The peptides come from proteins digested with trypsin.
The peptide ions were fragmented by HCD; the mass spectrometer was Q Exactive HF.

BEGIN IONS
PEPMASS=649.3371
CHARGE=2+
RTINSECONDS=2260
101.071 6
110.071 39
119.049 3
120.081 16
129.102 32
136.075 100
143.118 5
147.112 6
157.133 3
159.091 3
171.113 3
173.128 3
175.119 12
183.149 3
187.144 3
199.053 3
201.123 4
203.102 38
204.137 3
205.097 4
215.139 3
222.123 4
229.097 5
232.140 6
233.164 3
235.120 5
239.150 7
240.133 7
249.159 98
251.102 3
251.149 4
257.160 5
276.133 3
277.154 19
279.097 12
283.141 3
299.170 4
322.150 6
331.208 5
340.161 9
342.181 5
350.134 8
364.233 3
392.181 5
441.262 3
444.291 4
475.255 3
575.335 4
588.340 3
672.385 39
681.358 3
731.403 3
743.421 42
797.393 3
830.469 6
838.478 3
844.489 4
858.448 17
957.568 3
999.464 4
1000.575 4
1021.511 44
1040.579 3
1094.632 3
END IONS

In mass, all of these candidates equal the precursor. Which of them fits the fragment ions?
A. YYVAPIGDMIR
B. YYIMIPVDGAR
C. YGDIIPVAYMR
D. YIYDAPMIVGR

The answer is D.

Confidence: confident, 99%
What each peak is: 136.075 [immonium Y], 175.119 [y1], 232.140 [y2], 249.159 [a2], 251.102 [internal YD-CO], 277.154 [b2], 279.097 [internal YD], 331.208 [y3], 342.181 [internal PMI], 350.134 [internal YDA], 392.181 [internal IYD], 444.291 [y4], 575.335 [y5], 672.385 [y6], 743.421 [y7], 858.448 [y8], 1021.511 [y9]